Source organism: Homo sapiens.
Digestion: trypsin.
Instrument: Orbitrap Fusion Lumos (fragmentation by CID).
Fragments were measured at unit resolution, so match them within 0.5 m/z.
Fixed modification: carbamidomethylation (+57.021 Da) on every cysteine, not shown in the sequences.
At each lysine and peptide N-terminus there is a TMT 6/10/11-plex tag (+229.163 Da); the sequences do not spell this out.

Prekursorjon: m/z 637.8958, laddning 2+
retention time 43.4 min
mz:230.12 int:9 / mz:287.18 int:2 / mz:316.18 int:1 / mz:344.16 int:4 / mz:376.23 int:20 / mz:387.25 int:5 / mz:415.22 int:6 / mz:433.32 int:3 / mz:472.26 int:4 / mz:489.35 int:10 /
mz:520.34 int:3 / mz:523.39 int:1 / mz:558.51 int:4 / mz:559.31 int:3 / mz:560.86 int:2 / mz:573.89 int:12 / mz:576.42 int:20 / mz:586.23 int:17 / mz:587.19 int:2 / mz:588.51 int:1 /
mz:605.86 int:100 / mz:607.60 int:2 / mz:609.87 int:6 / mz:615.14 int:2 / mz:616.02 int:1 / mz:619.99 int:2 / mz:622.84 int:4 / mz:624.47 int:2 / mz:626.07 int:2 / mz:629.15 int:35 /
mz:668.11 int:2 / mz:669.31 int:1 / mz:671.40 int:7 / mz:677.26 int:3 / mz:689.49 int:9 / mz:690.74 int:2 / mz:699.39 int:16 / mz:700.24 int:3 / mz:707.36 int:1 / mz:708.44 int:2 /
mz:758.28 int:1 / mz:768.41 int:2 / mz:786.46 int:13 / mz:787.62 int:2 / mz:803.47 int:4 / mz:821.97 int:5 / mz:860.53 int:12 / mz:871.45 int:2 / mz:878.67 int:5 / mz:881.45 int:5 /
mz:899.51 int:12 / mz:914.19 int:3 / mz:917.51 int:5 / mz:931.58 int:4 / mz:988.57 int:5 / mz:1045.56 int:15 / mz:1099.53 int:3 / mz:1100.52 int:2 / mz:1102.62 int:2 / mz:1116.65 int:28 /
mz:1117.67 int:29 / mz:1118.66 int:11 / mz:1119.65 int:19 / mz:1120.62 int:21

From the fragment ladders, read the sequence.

From precursor m/z 637.8958 and charge 2+, the neutral mass comes to 1273.777 Da.

y series from the C-terminal end, starting value H2O + H+ (19.018):
y1 376.23: +357.21 = K(+229.16)
y2 489.35: +113.12 = L/I
y3 576.42: +87.07 = S
y4 689.49: +113.07 = L/I
y5 803.47: +113.98 = N
y6 860.53: +57.06 = G
y7 931.58: +71.05 = A
y8 988.57: +56.99 = G
Delta (MH+ - last y): 286.21 = G with the terminal +229.16

b series | from N-terminus | start H+ (1.007):
b1 287.18: +286.17 = G with the terminal +229.16
b2 344.16: +56.98 = G
b3 415.22: +71.06 = A
b4 472.26: +57.04 = G
b5 586.23: +113.97 = N
b6 699.39: +113.16 = L/I
b7 786.46: +87.07 = S
b8 899.51: +113.05 = L/I
Mass difference, last b ion to MH+ minus H2O: 357.26 = K(+229.16)

The matching sequence is GGAGNISLK, which has a calculated mass of 1273.776 Da. The ladders do not distinguish L from I.

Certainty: 99%
Peak assignments: b1+ at 287.18, a2+ at 316.18, b2+ at 344.16, y1+ at 376.23, a3+ at 387.25, b3+ at 415.22, b4+ at 472.26, y2+ at 489.35, y3+ at 576.42, b5+ at 586.23, b5+ iso1 at 587.19, prec-H2O++ at 629.15, y4+ at 689.49, b6+ at 699.39, b6+ iso1 at 700.24, b7-H2O+ at 768.41, b7+ at 786.46, b7+ iso1 at 787.62, y5+ at 803.47, y6+ at 860.53, b8-H2O+ at 881.45, b8+ at 899.51, y7+ at 931.58, y8+ at 988.57